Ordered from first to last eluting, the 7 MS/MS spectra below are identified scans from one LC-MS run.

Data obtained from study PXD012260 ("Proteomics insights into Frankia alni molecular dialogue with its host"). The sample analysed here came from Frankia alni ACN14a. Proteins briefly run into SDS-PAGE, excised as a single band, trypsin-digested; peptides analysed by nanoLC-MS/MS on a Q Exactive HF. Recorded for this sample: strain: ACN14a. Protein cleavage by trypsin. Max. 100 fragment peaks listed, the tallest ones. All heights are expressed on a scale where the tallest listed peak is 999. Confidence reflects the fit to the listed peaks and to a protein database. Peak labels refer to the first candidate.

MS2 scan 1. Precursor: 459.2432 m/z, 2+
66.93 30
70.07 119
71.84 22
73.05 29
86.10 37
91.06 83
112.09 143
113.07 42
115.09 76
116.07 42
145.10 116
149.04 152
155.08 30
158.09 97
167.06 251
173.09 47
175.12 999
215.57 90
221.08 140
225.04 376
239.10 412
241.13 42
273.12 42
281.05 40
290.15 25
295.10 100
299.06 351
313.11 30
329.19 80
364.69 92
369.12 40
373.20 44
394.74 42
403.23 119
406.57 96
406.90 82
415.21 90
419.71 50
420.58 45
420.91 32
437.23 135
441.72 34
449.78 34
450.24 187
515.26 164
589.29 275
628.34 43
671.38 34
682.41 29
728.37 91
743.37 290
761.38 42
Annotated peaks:
175.12	y1 +R
290.15	y2 +D
403.23	y3 +L
589.29	y5 +GE
373.20	y6²⁺ +R
173.09	b2 +AT
329.19	b3 +R
515.26	b5 +GE
628.34	b6 +L
743.37	b7 +D
158.09	y1-NH3
273.12	y2-NH3
728.37	y6-NH3
364.69	y6-NH3²⁺
415.21	y7-NH3²⁺
155.08	b2-H2O
145.10	a2
450.24	prec-H2O²⁺
86.10	immonium L/I
112.09	immonium R-NH3
Putative peptide: ATRGELDR
Estimated confidence: 0.99

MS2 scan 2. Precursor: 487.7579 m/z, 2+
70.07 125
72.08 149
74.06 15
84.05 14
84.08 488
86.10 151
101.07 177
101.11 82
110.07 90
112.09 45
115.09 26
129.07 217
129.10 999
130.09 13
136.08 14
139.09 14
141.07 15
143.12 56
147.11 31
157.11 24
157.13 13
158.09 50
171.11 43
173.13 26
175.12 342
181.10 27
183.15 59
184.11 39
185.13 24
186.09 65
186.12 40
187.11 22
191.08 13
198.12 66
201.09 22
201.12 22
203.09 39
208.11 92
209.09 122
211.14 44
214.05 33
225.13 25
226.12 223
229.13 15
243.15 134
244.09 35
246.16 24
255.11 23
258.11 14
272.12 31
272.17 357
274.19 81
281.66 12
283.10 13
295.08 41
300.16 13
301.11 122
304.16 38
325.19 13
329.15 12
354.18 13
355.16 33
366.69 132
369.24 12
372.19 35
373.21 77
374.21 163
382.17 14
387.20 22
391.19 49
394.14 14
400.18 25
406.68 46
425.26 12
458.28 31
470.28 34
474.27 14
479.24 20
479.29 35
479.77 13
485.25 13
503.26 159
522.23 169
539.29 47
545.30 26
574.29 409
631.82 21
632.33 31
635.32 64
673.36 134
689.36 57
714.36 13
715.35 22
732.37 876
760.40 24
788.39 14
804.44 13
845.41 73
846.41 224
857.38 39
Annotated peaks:
175.12	y1 +R
304.16	y2 +E
391.19	y3 +S
522.23	y4 +M
635.32	y5 +I
732.37	y6 +P
366.69	y6²⁺
846.41	y7 +N
243.15	b2 +KN
157.11	y1-H2O
158.09	y1-NH3
714.36	y6-H2O
715.35	y6-NH3
225.13	b2-H2O
226.12	b2-NH3
101.11	a1
325.19	internal NPI
70.07	immonium P
84.05	immonium E-H2O
84.08	immonium K-NH3
86.10	immonium L/I
112.09	immonium R-NH3
Putative peptide: KNPIMSER
Estimated confidence: 0.99

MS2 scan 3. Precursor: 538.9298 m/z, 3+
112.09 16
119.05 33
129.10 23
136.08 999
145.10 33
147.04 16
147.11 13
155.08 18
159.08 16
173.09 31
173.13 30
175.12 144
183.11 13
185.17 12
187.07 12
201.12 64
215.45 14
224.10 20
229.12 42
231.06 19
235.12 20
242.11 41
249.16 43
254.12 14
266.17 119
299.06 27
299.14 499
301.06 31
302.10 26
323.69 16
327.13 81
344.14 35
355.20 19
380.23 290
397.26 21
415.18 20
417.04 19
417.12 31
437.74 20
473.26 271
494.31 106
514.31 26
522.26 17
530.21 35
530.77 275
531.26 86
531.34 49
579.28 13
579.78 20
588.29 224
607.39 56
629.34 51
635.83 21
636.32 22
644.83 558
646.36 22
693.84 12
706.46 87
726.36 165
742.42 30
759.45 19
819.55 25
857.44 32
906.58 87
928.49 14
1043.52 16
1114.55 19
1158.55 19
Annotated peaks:
175.12	y1 +R
531.34	y4 +TVR
266.17	y4²⁺
646.36	y5 +D
323.69	y5²⁺
759.45	y6 +I
380.23	y6²⁺
437.74	y7²⁺ +D
473.26	y8²⁺ +A
530.77	y9²⁺ +D
588.29	y10²⁺ +D
644.83	y11²⁺ +L
726.36	y12²⁺ +Y
327.13	b2 +YY
514.31	y4-NH3
629.34	y5-NH3
742.42	y6-NH3
857.44	y7-NH3
928.49	y8-NH3
1043.52	y9-NH3
522.26	y9-NH3²⁺
579.28	y10-H2O²⁺
579.78	y10-NH3²⁺
635.83	y11-H2O²⁺
636.32	y11-NH3²⁺
299.14	a2
159.08	internal DA-CO
173.13	internal TV-CO
183.11	internal TV-H2O
187.07	internal DA
201.12	internal TV
229.12	internal LD
231.06	internal DD
302.10	internal DDA
344.14	internal LDD
415.18	internal LDDA
417.12	internal DDAD
112.09	immonium R-NH3
136.08	immonium Y
Putative peptide: YYLDDADIDTVRR
Estimated confidence: 0.99
Looks chimeric with: ATSLVLPHLK/2 at m/z 539.83, with y1 147.11, b2 173.09, y3 397.26, y4 494.31, y5 607.39, y6 706.46, y7 819.55, y8 906.58

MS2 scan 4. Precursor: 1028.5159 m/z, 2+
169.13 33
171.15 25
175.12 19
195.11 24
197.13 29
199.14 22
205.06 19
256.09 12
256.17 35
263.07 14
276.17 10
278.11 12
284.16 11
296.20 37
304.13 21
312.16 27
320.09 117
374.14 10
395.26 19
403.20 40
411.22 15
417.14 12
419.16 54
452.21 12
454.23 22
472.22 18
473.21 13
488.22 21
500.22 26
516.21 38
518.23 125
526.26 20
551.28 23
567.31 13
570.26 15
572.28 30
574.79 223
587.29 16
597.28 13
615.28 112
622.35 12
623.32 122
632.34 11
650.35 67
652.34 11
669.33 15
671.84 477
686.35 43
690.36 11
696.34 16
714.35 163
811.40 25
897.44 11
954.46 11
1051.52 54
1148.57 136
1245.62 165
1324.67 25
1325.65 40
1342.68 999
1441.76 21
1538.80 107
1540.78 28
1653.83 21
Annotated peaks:
175.12	y1 +R
276.17	y2 +T
652.34	y6
897.44	y9 +SAS
954.46	y10 +G
1051.52	y11 +P
526.26	y11²⁺
1148.57	y12 +P
574.79	y12²⁺
1245.62	y13 +P
623.32	y13²⁺
1342.68	y14 +P
671.84	y14²⁺
1538.80	y16 +PV
1653.83	y17 +D
199.14	b2 +VV
256.17	b3 +G
403.20	b4 +M[Oxidation]
518.23	b5 +D
615.28	b6 +P
714.35	b7 +V
811.40	b8 +P
1324.67	y14-H2O
1325.65	y14-NH3
454.23	b5-CH4SO
500.22	b5-H2O
551.28	b6-CH4SO
597.28	b6-H2O
650.35	b7-CH4SO
696.34	b7-H2O
171.15	a2
587.29	a6
686.35	a7
169.13	internal PV-CO
195.11	internal PP
197.13	internal PV
205.06	internal GM[Oxidation]
263.07	internal M[Oxidation]D
304.13	internal VGM[Oxidation]
312.16	internal DPV
320.09	internal GM[Oxidation]D
417.14	internal GM[Oxidation]DP
419.16	internal VGM[Oxidation]D
Putative peptide: VVGM[Oxidation]DPVPPPPGSASSFAATR
Estimated confidence: 0.99

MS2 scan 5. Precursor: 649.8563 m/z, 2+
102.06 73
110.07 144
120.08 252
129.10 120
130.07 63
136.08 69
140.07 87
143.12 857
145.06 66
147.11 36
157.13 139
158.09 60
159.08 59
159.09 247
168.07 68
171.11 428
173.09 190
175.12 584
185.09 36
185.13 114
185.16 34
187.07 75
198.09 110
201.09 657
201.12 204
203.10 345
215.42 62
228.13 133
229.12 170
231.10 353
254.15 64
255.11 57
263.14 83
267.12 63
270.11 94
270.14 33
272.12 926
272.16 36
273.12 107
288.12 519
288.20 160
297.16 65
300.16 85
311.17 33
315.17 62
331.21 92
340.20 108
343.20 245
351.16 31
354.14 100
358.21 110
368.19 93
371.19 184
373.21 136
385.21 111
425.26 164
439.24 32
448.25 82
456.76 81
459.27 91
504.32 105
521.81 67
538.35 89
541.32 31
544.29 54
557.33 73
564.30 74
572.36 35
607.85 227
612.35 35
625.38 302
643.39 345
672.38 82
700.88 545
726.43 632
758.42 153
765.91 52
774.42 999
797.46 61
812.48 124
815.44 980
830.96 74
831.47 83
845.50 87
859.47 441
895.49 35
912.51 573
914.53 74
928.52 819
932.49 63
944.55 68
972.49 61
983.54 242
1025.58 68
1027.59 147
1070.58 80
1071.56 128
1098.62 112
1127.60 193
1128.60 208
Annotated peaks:
175.12	y1 +R
331.21	y3 +GV
459.27	y4 +Q
572.36	y5 +L
643.39	y6 +A
758.42	y7 +D
815.44	y8 +G
928.52	y9 +L
1027.59	y10 +V
1098.62	y11 +A
201.09	b2 +AE
272.12	b3 +A
371.19	b4 +V
158.09	y1-NH3
173.09	a2
343.20	a4
300.16	internal EAV
385.21	internal VLGD
102.06	immonium E
Putative peptide: AEAVLGDALQGVR
Estimated confidence: 0.99
Looks chimeric with: GLGSAWTSLHLR/2 at m/z 649.35, with b2 171.11, b3 228.13, y2 288.20, b4 315.17, y3 425.26, y4 538.35, y5 625.38, y6 726.43, y7 912.51, y8 983.54, y9 1070.58, y10 1127.60

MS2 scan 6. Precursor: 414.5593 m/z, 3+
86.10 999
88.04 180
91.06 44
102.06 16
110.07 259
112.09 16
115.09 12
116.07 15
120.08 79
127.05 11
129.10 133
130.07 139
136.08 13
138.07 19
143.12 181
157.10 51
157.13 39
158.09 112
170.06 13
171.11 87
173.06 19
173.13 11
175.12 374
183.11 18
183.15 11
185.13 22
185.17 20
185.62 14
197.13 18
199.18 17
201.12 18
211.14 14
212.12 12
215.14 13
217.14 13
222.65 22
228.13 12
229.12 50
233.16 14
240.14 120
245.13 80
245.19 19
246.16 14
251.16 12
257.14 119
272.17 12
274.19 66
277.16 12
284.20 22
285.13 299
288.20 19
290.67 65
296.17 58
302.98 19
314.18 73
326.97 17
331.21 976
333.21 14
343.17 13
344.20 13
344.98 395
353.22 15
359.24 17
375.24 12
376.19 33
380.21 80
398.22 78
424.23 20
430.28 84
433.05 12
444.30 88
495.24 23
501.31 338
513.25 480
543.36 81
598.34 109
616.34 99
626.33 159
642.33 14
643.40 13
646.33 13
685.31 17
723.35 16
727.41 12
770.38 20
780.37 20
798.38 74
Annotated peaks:
175.12	y1 +R
274.19	y2 +V
331.21	y3 +G
444.30	y4 +L
222.65	y4²⁺
501.31	y5 +G
616.34	y6 +D
285.13	b2 +HF
398.22	b3 +L
513.25	b4 +D
626.33	b5 +L
798.38	b7 +DG
158.09	y1-NH3
314.18	y3-NH3
598.34	y6-H2O
380.21	b3-H2O
495.24	b4-H2O
723.35	b6-H2O
780.37	b7-H2O
257.14	a2
770.38	a7
129.10	internal GV-CO
143.12	internal GL-CO
157.10	internal GV
171.11	internal GL
173.06	internal DG
201.12	internal LD-CO
228.13	internal GLG
229.12	internal LD
376.19	internal FLD
86.10	immonium L/I
88.04	immonium D
110.07	immonium H
112.09	immonium R-NH3
120.08	immonium F
Putative peptide: HFLDLDGLGVR
Estimated confidence: 0.99

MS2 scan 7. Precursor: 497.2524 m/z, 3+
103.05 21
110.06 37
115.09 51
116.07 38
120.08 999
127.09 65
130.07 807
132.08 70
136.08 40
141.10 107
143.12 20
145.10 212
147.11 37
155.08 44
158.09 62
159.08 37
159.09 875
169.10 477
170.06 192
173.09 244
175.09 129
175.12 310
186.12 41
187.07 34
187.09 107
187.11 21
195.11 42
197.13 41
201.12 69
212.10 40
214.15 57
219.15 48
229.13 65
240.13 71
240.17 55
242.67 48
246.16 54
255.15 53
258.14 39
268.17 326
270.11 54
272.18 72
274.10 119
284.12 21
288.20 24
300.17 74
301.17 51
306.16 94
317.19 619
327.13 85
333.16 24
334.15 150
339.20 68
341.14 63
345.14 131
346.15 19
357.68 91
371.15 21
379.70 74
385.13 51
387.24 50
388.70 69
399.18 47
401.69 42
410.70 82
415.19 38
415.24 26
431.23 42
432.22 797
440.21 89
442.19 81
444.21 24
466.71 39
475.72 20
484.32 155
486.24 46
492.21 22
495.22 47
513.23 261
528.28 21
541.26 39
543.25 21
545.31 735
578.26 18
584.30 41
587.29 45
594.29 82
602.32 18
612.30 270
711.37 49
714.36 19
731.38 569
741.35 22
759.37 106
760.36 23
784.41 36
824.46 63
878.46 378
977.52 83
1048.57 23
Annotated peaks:
175.12	y1 +R
246.16	y2 +A
317.19	y3 +A
432.22	y4 +D
545.31	y5 +L
731.38	y6 +W
878.46	y7 +F
977.52	y8 +V
1048.57	y9 +A
173.09	b2 +AT
345.14	b4 +GD
442.19	b5 +P
513.23	b6 +A
612.30	b7 +V
759.37	b8 +F
158.09	y1-NH3
229.13	y2-NH3
300.17	y3-NH3
415.19	y4-NH3
528.28	y5-NH3
714.36	y6-NH3
357.68	y6-NH3²⁺
155.08	b2-H2O
212.10	b3-H2O
327.13	b4-H2O
495.22	b6-H2O
594.29	b7-H2O
741.35	b8-H2O
145.10	a2
584.30	a7
141.10	internal PA-CO
159.08	internal TG
169.10	internal PA
187.07	internal DA
268.17	internal PAV
270.11	internal GDP
274.10	internal TGD
284.12	internal DPA
306.16	internal FW-CO
334.15	internal FW
341.14	internal GDPA
371.15	internal TGDP
120.08	immonium F
159.09	immonium W
Putative peptide: ATGDPAVFWLDAAR
Estimated confidence: 0.99